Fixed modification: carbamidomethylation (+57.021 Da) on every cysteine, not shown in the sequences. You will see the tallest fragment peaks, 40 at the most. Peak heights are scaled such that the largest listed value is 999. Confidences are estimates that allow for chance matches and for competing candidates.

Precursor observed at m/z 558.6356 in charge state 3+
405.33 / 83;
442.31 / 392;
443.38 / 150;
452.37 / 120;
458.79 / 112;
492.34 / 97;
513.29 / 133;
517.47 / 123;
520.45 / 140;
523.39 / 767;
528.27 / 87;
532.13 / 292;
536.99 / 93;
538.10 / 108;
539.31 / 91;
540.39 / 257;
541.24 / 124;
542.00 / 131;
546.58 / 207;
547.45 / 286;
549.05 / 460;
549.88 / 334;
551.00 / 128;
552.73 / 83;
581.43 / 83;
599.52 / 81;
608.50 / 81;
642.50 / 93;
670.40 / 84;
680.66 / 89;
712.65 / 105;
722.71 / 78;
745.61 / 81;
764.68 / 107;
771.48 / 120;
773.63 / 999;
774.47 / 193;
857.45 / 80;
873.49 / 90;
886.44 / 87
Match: KGEVVKFDTNNPIGR [firm]
Molecular formula: C73H120N22O23
Calculated monoisotopic mass: 1672.8897 Da
Precursor mass error: -2.8 ppm
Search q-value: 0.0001
Observed mass: 1672.885 Da
Residues the ladder does not order: G2-E3, P12-R15
Ions assigned:
- y4, 442.31
- y4+i, 443.38
- b8^2, 452.37
- b5, 513.29
- y9^2, 517.47
- y10^2, 581.43
- y6, 670.40
- y12^2, 680.66
- y7, 771.48
- y14^2, 773.63
- y8, 886.44

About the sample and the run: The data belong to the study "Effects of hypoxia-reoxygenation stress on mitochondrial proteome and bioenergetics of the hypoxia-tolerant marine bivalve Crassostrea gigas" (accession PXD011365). Organism(s): Magallana gigas. Sample conditions: material: gill mitochondria; extract: phosphoprotein-enriched mitochondrial proteins. Digestion enzyme: trypsin. Expect fragment mass errors of up to 0.5 m/z.